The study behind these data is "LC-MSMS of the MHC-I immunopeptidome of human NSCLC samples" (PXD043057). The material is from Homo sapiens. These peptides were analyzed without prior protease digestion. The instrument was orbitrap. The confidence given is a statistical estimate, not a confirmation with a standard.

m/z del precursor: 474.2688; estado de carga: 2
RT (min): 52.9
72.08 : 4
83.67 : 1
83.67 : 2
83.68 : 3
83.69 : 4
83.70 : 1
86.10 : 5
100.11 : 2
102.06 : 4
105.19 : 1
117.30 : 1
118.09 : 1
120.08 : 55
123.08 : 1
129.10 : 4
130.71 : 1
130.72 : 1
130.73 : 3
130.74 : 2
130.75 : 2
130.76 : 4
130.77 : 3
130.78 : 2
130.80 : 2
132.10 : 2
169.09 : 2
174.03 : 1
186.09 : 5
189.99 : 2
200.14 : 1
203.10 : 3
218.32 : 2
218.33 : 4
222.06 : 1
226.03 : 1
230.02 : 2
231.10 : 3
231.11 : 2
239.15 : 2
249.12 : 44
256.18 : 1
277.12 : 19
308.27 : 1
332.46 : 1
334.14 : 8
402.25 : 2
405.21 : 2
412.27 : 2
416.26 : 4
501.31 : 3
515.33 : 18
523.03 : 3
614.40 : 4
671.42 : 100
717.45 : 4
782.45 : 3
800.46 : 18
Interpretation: FEGVVRQL
Confidence in the match: 0.50
Other candidates: FEGVVRQI 0.50
Measured neutral mass: 946.523 Da
Matched peaks (top candidate): 132.10 is y1; 416.26 is y3; 515.33 is y4; 614.40 is y5; 671.42 is y6; 800.46 is y7; 277.12 is b2; 334.14 is b3; 782.45 is y7-H2O; 249.12 is a2; 256.18 is internal-VR; 412.27 is internal-GVVR; 72.08 is immonium V; 86.10 is immonium L/I; 102.06 is immonium E; 120.08 is immonium F